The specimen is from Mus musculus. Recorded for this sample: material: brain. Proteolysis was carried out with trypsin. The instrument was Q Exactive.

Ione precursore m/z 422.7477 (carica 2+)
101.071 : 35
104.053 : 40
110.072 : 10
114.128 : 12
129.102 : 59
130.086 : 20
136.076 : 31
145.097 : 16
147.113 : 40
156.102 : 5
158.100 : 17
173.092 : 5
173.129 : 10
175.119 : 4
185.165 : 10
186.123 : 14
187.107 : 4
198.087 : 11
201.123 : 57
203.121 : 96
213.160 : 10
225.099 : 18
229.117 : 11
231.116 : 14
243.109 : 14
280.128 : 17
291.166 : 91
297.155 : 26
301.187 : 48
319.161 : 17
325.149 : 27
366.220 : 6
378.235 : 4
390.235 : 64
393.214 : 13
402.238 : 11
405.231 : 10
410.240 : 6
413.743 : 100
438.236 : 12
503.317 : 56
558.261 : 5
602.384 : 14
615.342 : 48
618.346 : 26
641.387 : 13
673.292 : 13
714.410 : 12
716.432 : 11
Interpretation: QNVLVSGK (confident, 99%)
Modifications: none; Theoretical neutral mass: 843.4814 Da; Matched intensity: 49%; Cleavages seen: 6 of 7; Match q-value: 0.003; Source protein: Junctophilin-3 (Jph3, Q9ET77); Precursor neutral mass: 843.481 Da
Peak annotations:
mz,ion
101.071,a_1
129.102,y_1-H2O
130.086,y_1-NH3
147.113,y_1
185.165,int VL-CO
186.123,y_2-H2O
187.107,y_2-NH3
213.160,int VL
225.099,b_2-H2O
243.109,b_2
291.166,y_3
325.149,b_3-NH3
390.235,y_4
413.743,precursor-H2O²⁺
438.236,b_4-NH3
503.317,y_5
602.384,y_6
716.432,y_7